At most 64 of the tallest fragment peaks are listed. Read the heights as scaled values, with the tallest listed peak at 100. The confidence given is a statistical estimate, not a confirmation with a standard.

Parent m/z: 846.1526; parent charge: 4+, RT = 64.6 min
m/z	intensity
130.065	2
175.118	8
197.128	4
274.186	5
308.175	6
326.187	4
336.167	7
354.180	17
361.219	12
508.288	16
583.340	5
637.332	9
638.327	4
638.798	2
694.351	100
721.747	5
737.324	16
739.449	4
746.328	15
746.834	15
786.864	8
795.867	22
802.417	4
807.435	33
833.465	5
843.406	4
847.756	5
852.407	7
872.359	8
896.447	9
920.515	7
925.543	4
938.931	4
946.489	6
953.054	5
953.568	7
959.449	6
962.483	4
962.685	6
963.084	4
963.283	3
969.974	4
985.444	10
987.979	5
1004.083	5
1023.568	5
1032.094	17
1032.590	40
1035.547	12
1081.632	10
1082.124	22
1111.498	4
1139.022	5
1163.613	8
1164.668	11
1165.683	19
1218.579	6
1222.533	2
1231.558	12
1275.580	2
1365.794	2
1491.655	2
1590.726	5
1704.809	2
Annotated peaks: 175.118 y1 +R, 274.186 y2 +V, 361.219 y3 +S, 508.288 y4 +F, 637.332 y5 +E, 694.351 y6 +G, 807.435 y7 +L, 920.515 y8 +L, 1035.547 y9 +D, 1163.613 y11 +GA, 896.447 y17 2+, 959.449 b8, 1218.579 b11 +STA, 1275.580 b12 +G, 1491.655 b14 +SE, 746.328 b14 2+, 1590.726 b15 +V, 795.867 b15 2+, 852.407 b16 2+ +I, 987.979 b19 2+ +GDV, 1231.558 b24 2+, 737.324 b14-H2O 2+, 786.864 b15-H2O 2+, 843.406 b16-H2O 2+, 1222.533 b24-H2O 2+, 746.834 b14 2+ isotope
Candidate sequences:
1. TDSLYHELSTAGSEVIGDVDEGADLLGEFSVR [near certain, 99%]
Mods: none; Chemical formula: C145H225N37O56; Monoisotopic mass: 3380.5896 Da; Mass error: -2.5 ppm; Explained intensity: 55%; Protein match: C-Jun-amino-terminal kinase-interacting protein 3 (MAPK8IP3, Q9UPT6); Position in protein: 379-410; Protein's organism: Homo sapiens

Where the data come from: The material is from Homo sapiens. Precursors were fragmented using HCD.